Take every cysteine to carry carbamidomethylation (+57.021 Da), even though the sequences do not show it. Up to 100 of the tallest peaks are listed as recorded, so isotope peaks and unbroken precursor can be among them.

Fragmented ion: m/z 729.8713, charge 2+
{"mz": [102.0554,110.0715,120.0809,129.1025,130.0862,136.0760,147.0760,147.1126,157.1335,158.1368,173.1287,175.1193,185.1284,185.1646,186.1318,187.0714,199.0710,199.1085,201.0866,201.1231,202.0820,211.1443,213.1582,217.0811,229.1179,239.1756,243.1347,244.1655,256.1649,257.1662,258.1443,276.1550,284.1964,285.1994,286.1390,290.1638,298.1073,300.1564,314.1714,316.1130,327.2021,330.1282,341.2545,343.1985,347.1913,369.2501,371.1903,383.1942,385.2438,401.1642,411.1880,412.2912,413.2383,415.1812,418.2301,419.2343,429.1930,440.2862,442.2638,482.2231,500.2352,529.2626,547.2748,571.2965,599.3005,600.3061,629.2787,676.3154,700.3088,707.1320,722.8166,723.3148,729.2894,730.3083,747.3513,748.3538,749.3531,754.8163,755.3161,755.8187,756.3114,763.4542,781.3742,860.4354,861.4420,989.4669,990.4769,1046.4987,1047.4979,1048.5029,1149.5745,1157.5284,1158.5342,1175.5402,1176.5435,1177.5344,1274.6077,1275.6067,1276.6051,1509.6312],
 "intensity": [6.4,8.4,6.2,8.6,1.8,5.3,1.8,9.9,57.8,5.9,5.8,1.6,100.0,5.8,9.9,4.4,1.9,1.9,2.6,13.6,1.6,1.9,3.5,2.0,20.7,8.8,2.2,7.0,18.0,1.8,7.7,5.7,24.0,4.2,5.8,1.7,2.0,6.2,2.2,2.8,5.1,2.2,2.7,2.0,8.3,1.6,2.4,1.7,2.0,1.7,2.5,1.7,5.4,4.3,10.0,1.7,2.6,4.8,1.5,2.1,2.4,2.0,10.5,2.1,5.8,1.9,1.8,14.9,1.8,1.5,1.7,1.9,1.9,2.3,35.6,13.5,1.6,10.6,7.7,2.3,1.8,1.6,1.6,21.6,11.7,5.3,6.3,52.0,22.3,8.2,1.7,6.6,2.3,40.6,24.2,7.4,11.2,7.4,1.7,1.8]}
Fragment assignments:
y1 +K: 147.1126
y2 +E: 276.1550
y3 +A: 347.1913
y4 +A: 418.2301
y5 +E: 547.2748
y6 +E: 676.3154
y7 +A: 747.3513
y8 +I: 860.4354
y10 +GE: 1046.4987
y11 +E: 1175.5402
y12 +V: 1274.6077
b2 +AL: 185.1284
b3 +V: 284.1964
b4 +E: 413.2383
b6 +GE: 599.3005
y1-H2O: 129.1025
y1-NH3: 130.0862
y2-H2O: 258.1443
y5-H2O: 529.2626
y11-H2O: 1157.5284
a2: 157.1335
a4: 385.2438
int(LV-CO): 185.1646
int(EG): 187.0714
int(AE): 201.0866
int(VE-CO): 201.1231
int(LV): 213.1582
int(VE): 229.1179
int(EI): 243.1347
int(VEG): 286.1390
int(GEI): 300.1564
int(EIA): 314.1714
int(EGE): 316.1130
int(AEE): 330.1282
int(GEIA): 371.1903
int(AEEA): 401.1642
int(VEGE): 415.1812
imm(E): 102.0554
a2 13C: 158.1368
b2 13C: 186.1318
b3 13C: 285.1994
y4 13C: 419.2343
b6 13C: 600.3061
y7 13C: 748.3538
y7 13C2: 749.3531
y8 13C: 861.4420
y10 13C: 1047.4979
y10 13C2: 1048.5029
y11-H2O 13C: 1158.5342
y11 13C: 1176.5435
y12 13C: 1275.6067
y12 13C2: 1276.6051
Best match: ALVEGEIAEEAAEK - confident
PTMs: none
Elemental formula: C62H103N15O25
Mass error: +2.1 ppm
Intensity explained: 79%
Bonds covered: 11 of 13
Protein: Caveolae-associated protein 2 (CAVIN2, O95810)
Residues: 345-358
Protein's organism: Homo sapiens
Measured neutral mass: 1457.728 Da
Residues whose order the peaks leave open: A1-L2, G5-E6

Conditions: The material is from Homo sapiens. Peptide fragmentation: HCD.